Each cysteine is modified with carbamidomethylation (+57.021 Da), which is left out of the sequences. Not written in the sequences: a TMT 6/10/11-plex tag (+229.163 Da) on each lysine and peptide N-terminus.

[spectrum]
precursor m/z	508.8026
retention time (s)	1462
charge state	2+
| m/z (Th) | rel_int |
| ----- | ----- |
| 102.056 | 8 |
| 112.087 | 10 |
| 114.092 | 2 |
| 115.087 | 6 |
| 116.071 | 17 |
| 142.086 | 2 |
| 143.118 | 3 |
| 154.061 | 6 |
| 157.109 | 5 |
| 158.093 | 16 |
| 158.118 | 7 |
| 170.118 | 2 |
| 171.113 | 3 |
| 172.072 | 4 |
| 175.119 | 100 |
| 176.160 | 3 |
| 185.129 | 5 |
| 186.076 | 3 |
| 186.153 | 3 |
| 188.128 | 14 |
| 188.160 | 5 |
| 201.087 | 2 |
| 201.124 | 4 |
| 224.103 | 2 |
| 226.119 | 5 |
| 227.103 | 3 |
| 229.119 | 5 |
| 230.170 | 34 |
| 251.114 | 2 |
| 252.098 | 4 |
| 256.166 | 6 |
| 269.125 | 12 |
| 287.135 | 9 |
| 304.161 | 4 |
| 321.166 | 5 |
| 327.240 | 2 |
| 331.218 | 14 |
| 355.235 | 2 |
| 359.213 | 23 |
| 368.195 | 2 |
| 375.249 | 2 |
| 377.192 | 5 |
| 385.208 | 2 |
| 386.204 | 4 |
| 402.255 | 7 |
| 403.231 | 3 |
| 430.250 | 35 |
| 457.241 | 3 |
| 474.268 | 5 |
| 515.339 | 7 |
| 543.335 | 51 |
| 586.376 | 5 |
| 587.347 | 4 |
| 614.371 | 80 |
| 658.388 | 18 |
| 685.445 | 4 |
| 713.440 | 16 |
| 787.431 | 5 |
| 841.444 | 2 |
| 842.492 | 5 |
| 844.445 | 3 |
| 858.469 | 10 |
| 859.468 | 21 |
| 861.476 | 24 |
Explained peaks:
  102.056 immonium E
  112.087 immonium R-NH3
  143.118 int(AV-CO)
  157.109 y1-H2O
  158.093 y1-NH3
  171.113 int(AV)
  175.119 y1
  185.129 int(AL)
  201.124 int(VE-CO)
  229.119 int(VE)
  230.170 whole tag
  256.166 int(ALA)
  287.135 y2-NH3
  304.161 y2
  331.218 a1
  355.235 int(ALAV)
  359.213 b1
  386.204 y3-NH3
  402.255 a2
  403.231 y3
  430.250 b2
  457.241 y4-NH3
  474.268 y4
  515.339 a3
  543.335 b3
  586.376 a4
  587.347 y5
  614.371 b4
  658.388 y6
  685.445 a5
  713.440 b5
Putative IDs:
1. EALAVER	99%
PTMs: only the fixed ones; Molecular formula: C41[13C]4H78N11[15N]O14; Mass error: +4.1 ppm; Intensity explained: 72%; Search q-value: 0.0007; Neutral mass: 1015.591 Da; Order not shown by the fragments: none

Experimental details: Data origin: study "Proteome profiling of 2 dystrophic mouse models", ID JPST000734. Sample organism: Mus musculus. The sample: strain: C57BL/6 background; material: tibialis anterior muscle; health: mixed: healthy and Duchenne muscular dystrophy models; time: 80 weeks of age; multiplexed genotypes: wild type, mdx, mdx52 (3 mice each); fraction: IEF fraction 47. The protease here was trypsin. Tandem mass spectra were obtained on Q Exactive by means of HCD fragmentation.